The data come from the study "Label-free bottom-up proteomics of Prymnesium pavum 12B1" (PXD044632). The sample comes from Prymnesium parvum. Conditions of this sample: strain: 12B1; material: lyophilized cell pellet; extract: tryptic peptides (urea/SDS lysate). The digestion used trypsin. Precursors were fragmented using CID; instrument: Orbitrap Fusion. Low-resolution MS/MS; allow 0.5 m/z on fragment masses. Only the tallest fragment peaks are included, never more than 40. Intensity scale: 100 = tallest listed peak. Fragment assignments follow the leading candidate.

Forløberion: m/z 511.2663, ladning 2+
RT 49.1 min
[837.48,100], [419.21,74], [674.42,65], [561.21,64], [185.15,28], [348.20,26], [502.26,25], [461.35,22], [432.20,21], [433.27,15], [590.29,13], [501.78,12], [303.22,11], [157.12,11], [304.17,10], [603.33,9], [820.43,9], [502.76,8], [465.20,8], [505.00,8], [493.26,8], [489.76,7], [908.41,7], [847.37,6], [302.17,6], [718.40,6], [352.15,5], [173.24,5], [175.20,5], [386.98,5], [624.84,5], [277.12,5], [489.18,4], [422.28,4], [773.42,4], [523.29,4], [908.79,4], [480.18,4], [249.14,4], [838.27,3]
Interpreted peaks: y(1) +R (175.20); y(3) +QE (432.20); y(4) +E (561.21); y(5) +L (674.42); y(6) +Y (837.48); y(6)(2+) (419.21); y(7) +A (908.41); b(2) +LA (185.15); b(3) +Y (348.20); b(4) +L (461.35); b(5) +E (590.29); b(6) +Q (718.40); b(7) +E (847.37); y(6)-NH3 (820.43); a(2) or y(1)-H2O (157.12); p-H2O(2+) (502.26)
Best match: LAYLEQER (99%)
Mods: none | Chemical formula: C45H72N12O15 | Calculated mass: 1020.5240 Da | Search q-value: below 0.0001 | Source protein: RIB43A-like with coiled-coils protein 2 (AB1Y20_023258, A0AB34JCN4) | Location: 90-97 | Neutral mass: 1020.518 Da